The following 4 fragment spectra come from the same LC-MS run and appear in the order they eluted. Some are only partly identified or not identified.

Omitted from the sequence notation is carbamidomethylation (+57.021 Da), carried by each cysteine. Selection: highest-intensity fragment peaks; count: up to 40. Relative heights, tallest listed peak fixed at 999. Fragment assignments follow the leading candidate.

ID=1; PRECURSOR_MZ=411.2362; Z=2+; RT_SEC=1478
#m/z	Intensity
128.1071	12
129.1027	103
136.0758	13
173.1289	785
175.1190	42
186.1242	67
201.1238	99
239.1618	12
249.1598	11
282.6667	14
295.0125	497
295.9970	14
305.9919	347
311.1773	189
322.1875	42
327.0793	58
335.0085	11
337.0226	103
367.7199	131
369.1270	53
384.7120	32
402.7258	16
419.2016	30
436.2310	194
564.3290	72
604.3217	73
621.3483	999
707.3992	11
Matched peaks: 175.1190 = y1; 322.1875 = y2; 436.2310 = y3; 564.3290 = y4; 282.6667 = y4^2; 621.3483 = y5; 311.1773 = y5^2; 367.7199 = y6^2; 201.1238 = b2; 419.2016 = y3-NH3; 604.3217 = y5-NH3; 173.1289 = a2; 402.7258 = prec-NH3^2; 186.1242 = internal GK
Candidate: SLGKNFR, 99%
Mods: none
Formula: C36H60N12O10
Precursor mass error: +2.8 ppm
Bond coverage: 6 of 6

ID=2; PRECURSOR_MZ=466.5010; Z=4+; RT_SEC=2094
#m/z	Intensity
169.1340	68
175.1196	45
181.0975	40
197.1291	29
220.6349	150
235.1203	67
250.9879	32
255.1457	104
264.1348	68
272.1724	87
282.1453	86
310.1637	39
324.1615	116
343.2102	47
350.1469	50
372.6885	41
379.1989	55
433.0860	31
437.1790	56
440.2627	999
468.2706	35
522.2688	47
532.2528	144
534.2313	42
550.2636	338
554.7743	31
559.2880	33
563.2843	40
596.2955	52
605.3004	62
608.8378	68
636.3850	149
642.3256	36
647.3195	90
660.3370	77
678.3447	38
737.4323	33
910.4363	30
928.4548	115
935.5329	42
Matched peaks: 175.1196 = y1; 272.1724 = y2; 343.2102 = y3; 440.2627 = y4; 220.6349 = y4^2; 636.3850 = y6; 737.4323 = y7; 935.5329 = y9; 468.2706 = y9^2; 608.8378 = y12^2; 235.1203 = b2; 350.1469 = b3; 437.1790 = b4; 550.2636 = b5; 647.3195 = b6; 324.1615 = b6^2; 372.6885 = b7^2; 928.4548 = b9; 255.1457 = y2-NH3; 532.2528 = b5-H2O; 910.4363 = b9-H2O; 554.7743 = b11-H2O^2; 605.3004 = b12-H2O^2; 522.2688 = a5; 169.1340 = internal PV-CO; 197.1291 = internal PV; 264.1348 = internal PPS-H2O; 282.1453 = internal PPS; 379.1989 = internal PPPS
Candidate: PHDSLPPPSPTTPVPAPR, 99%
Mods: none
Formula: C84H131N23O25
Precursor mass error: +3.3 ppm
Bond coverage: 13 of 17

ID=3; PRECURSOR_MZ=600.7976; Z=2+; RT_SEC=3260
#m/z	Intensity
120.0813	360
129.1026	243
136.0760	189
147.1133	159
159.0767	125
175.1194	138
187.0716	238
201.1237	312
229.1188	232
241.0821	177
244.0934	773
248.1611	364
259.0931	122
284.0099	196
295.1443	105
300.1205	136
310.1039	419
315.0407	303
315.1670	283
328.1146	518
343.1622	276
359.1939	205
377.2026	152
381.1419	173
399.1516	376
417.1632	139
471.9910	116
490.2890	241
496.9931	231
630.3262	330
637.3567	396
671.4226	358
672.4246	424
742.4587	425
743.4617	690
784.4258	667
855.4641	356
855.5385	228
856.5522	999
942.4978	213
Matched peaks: 147.1133 = y1; 248.1611 = y2; 377.2026 = y3; 490.2890 = y4; 637.3567 = y5; 784.4258 = y6; 855.4641 = y7; 942.4978 = y8; 259.0931 = b2; 417.1632 = b4; 129.1026 = y1-H2O; 359.1939 = y3-H2O; 241.0821 = b2-H2O; 328.1146 = b3-H2O; 399.1516 = b4-H2O; 120.0813 = Imm-F
Candidate: [+42.0106]-DTSAFFLETK, 99%
Mods: acetylation on the N-terminus
Formula: C55H81N11O19
Precursor mass error: +8.0 ppm
Bond coverage: 8 of 9

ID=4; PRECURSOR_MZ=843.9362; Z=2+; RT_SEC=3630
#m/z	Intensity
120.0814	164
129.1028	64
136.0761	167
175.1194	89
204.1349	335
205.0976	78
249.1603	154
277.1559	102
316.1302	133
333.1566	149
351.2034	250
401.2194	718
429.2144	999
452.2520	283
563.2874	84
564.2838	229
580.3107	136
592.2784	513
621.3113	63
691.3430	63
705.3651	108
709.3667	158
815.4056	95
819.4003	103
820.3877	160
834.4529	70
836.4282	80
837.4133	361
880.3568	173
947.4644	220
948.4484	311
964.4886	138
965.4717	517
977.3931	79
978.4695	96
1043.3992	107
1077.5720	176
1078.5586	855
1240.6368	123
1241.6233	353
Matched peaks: 204.1349 = y2; 351.2034 = y3; 452.2520 = y4; 580.3107 = y5; 837.4133 = y7; 965.4717 = y8; 1078.5586 = y9; 1241.6233 = y10; 621.3113 = y10^2; 333.1566 = b3; 129.1028 = y1-H2O; 563.2874 = y5-NH3; 691.3430 = y6-H2O; 819.4003 = y7-H2O; 820.3877 = y7-NH3; 947.4644 = y8-H2O; 948.4484 = y8-NH3; 316.1302 = b3-NH3; 429.2144 = b4-NH3; 592.2784 = b5-NH3; 705.3651 = b6-NH3; 205.0976 = internal GF; 249.1603 = internal LY-CO; 277.1559 = internal LY; 120.0814 = Imm-F; 136.0761 = Imm-Y
Candidate: QGFLYLQQQ[+0.9840]QTFGK, 80%

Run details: Organism(s): Homo sapiens. Proteins were subjected to digestion with trypsin. The spectra were recorded with HCD fragmentation.